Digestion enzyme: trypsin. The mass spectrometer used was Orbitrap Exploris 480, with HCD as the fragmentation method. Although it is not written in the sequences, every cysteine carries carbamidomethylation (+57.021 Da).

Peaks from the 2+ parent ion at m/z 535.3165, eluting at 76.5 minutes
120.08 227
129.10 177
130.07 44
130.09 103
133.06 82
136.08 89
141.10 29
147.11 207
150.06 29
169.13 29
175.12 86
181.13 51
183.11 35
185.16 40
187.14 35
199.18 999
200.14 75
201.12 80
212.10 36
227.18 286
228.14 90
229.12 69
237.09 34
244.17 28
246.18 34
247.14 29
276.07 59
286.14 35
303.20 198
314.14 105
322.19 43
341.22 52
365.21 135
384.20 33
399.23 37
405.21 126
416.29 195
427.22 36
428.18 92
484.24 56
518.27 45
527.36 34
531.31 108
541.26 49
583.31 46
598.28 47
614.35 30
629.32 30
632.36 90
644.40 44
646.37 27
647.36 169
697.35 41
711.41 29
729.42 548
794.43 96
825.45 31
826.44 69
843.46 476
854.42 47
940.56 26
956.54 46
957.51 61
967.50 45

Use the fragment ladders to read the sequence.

Since the precursor at m/z 535.3165 has charge 2+, its neutral mass is 1068.618 Da.

In the y series, reading runs from the C-terminus and begins at water plus a proton (19.018):
y1 147.11: +128.09 = K
y2 246.18: +99.07 = V
y3 303.20: +57.02 = G
y4 416.29: +113.09 = L/I
y5 531.31: +115.02 = D
y6 632.36: +101.05 = T
y7 729.42: +97.06 = P
y8 843.46: +114.04 = N
y9 956.54: +113.08 = L/I
End of the y ladder to MH+: 113.09 = L/I

Here is the b series, read from the N-terminus and starting from a proton (1.007):
b2 227.18: +226.17 = perhaps L/I + L/I
b3 341.22: +114.04 = N

Calculated mass 1068.618 Da; matched peptide LINPTDIGVK. These steps cannot tell L from I.

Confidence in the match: almost certain
Peak annotations:
* 129.10 = y1-18
* 130.09 = y1-17
* 147.11 = y1
* 199.18 = a2
* 200.14 = IN-28 internal
* 201.12 = DI-28 internal
* 212.10 = NP internal
* 227.18 = b2
* 228.14 = IN internal
* 229.12 = DI internal
* 246.18 = y2
* 286.14 = DIG internal
* 303.20 = y3
* 314.14 = PTD internal
* 341.22 = b3
* 365.21 = y7^2
* 416.29 = y4
* 427.22 = PTDI internal
* 428.18 = NPTD internal
* 484.24 = PTDIG internal
* 531.31 = y5
* 583.31 = PTDIGV internal
* 614.35 = y6-18
* 632.36 = y6
* 711.41 = y7-18
* 729.42 = y7
* 825.45 = y8-18
* 826.44 = y8-17
* 843.46 = y8
* 956.54 = y9